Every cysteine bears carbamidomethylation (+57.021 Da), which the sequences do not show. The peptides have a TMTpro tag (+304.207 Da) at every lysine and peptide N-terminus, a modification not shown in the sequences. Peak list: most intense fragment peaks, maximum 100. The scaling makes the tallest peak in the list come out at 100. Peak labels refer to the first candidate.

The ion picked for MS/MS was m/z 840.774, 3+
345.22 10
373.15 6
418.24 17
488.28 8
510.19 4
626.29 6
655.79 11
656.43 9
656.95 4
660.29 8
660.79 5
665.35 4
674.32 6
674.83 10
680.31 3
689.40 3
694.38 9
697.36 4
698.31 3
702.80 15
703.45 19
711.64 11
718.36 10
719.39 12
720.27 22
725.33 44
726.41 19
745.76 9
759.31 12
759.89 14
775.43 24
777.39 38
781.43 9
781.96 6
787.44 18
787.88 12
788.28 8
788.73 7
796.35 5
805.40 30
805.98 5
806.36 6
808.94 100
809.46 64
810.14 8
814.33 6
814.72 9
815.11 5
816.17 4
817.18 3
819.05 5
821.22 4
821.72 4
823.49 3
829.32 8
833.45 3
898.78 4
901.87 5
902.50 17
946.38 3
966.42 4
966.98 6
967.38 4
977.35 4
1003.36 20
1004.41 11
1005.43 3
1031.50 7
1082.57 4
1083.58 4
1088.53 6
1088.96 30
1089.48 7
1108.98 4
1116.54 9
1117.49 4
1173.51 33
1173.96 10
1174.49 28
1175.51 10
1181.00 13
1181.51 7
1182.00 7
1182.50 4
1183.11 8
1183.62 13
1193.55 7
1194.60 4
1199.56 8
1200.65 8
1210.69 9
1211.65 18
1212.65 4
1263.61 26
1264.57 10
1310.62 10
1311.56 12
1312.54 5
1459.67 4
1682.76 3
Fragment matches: 345.22 [y3], 626.29 [b3], 655.79 [y12^2], 674.83 [b9^2], 702.80 [b10^2], 718.36 [y6], 720.27 [y13^2], 725.33 [b4], 726.41 [b4 13C], 759.89 [b11^2], 787.88 [b12^2], 901.87 [b14^2], 946.38 [y8], 966.42 [b15^2], 1003.36 [y9], 1004.41 [y9 13C], 1082.57 [b7], 1088.96 [b17^2], 1116.54 [y10], 1117.49 [y10 13C], 1173.96 [b19^2], 1193.55 [b8-NH3], 1194.60 [b8-NH3 13C], 1210.69 [b8], 1310.62 [y12], 1682.76 [y15]
Ranked matches:
1. TYGVLPFQHGLGIDEEDGLR | 99%
Calculated monoisotopic mass: 2519.2981 Da
Protein: Cobyric acid synthase (cobQ, A0A291Q5K4)
Species: Streptomyces formicae
Measured neutral mass: 2519.300 Da
Order not shown by the fragments: T1-G3, P6-F7, I13-D14, E16-D17, G18-L19

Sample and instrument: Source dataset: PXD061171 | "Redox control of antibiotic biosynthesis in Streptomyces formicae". Species sampled: Streptomyces formicae. Sample conditions: material: whole-cell biomass; medium: SFM agar; time: 5 days growth. The protein sample was treated with trypsin for digestion. MS/MS on Orbitrap Eclipse, fragmentation by CID. Fragments were measured at unit resolution, so match them within 0.5 m/z.